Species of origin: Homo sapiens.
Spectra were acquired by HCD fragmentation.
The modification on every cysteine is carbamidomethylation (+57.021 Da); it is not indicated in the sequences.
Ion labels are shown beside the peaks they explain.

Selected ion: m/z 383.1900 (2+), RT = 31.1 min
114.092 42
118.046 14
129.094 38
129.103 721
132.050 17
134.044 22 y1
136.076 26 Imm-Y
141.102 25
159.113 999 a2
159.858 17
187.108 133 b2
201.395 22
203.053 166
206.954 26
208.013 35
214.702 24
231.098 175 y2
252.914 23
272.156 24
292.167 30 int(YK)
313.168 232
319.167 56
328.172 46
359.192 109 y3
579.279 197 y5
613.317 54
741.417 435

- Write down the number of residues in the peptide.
  Number of residues: 7.

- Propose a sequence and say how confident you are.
  SVGYKPD
Probability correct: 90%
Not ruled out: nothing close

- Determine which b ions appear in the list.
  b2.

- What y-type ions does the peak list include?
  y1, y2, y3 and y5.

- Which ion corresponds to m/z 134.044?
  What appears at m/z 134.044 is y1, namely the last residue (D), charge 1+.